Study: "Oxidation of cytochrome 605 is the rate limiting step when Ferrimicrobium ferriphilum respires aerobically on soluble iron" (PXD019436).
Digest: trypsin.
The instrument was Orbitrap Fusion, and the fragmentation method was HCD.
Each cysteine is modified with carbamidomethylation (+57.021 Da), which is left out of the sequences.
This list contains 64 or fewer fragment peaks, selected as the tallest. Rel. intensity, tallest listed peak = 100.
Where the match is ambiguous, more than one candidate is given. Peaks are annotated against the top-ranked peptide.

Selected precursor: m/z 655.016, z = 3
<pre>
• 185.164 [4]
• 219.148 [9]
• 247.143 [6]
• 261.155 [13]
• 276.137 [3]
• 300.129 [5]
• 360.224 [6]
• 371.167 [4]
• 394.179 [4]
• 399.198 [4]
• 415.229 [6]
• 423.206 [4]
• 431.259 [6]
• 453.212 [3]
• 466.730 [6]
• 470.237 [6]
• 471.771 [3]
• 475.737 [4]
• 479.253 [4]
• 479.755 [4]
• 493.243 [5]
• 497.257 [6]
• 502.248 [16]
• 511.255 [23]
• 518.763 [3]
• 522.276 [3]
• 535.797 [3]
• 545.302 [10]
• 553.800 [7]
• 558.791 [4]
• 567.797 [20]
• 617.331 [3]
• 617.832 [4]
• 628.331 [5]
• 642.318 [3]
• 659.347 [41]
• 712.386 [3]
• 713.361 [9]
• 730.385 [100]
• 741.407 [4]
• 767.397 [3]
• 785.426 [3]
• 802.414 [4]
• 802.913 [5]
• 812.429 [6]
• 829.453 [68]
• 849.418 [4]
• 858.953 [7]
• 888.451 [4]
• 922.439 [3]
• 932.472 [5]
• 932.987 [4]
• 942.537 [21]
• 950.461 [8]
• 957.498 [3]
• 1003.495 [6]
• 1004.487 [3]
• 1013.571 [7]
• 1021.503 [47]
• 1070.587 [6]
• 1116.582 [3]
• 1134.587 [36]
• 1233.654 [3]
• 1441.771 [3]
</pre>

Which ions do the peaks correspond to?
261.155	y2 +NK
360.224	y3 +V
431.259	y4 +A
545.302	y5 +N
659.347	y6 +N
730.385	y7 +A
829.453	y8 +V
415.229	y8^2
942.537	y9 +L
471.771	y9^2
1013.571	y10 +A
1441.771	y14
785.426	y15^2 +K
858.953	y16^2 +M(+15.99)
932.472	y17^2 +F
247.143	b2 +VF
394.179	b3 +M(+15.99)
522.276	b4 +K
849.418	b7 +PET
950.461	b8 +T
475.737	b8^2
1021.503	b9 +A
511.255	b9^2
1134.587	b10 +L
567.797	b10^2
1233.654	b11 +V
617.331	b11^2
802.414	b15^2
642.318	y6-NH3
713.361	y7-NH3
812.429	y8-NH3
712.386	y14-H2O^2
466.730	b8-H2O^2
957.498	b9-CH4SO
1003.495	b9-H2O
1004.487	b9-NH3
502.248	b9-H2O^2
1070.587	b10-CH4SO
1116.582	b10-H2O
558.791	b10-H2O^2
219.148	a2
276.137	M(+15.99)K internal
300.129	ANN internal
371.167	ANNA internal
399.198	VANN internal
423.206	FM(+15.99)K internal
617.832	b11^2+i
802.913	b15^2+i

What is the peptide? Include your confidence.
VFM(+15.99)KPETTALVANNAVNK 0.99

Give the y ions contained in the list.
y2, y3, y4, y5, y6, y7, y8, y9, y10, y14, y15, y16 and y17.

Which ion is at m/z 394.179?
The peak at m/z 394.179 comes from b3, that is, the first 3 residues (VFM), charge 1+.

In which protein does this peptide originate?
Cyclic pyranopterin monophosphate synthase (moaC, A0A0D8FXC7), residues 36 to 53.

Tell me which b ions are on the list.
b2, b3, b4, b7, b8, b9, b10, b11 and b15.